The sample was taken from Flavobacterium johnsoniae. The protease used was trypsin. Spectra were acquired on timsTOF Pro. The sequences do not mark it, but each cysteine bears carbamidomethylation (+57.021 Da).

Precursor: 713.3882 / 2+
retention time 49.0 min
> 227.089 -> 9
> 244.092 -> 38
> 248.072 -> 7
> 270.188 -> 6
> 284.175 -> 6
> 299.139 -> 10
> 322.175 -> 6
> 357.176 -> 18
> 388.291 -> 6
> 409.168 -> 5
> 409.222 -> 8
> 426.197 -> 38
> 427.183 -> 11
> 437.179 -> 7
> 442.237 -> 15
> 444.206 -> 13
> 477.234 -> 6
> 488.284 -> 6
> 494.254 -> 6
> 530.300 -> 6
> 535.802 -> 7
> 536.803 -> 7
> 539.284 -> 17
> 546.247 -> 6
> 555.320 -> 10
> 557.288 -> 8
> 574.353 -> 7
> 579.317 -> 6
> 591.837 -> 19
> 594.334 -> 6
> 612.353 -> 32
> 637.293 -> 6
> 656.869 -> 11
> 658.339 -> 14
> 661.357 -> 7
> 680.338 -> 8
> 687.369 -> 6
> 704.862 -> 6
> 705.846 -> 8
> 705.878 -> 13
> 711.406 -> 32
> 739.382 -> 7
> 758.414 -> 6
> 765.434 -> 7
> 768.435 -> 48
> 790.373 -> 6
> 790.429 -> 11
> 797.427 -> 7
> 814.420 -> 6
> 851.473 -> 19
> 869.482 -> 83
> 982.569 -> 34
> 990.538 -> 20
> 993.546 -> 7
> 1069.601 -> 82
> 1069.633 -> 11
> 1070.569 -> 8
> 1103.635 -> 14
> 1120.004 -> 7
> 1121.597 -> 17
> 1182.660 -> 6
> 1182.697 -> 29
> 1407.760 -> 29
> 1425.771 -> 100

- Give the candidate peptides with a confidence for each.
  1. NEISLTGVGLHTGK 99%

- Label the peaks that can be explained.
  {"b2": 244.092, "b3": 357.176, "b4-H2O": 426.197, "b4-NH3": 427.183, "y4": 442.237, "b4": 444.206, "b5-H2O": 539.284, "y5": 555.320, "b5": 557.288, "y12++": 591.837, "y6-H2O": 594.334, "y6": 612.353, "b6": 658.339, "parent-NH3++": 704.862, "y7": 711.406, "y8": 768.435, "b8": 814.420, "y9-H2O": 851.473, "y9": 869.482, "y10": 982.569, "y11": 1069.601, "b11": 1121.597, "y12": 1182.697, "parent": 1425.771}
Another precursor seems to contribute: CYISLESADKLK (2+, m/z 713.86): y3 388.291, y5 574.353, y7 790.429, y9 990.538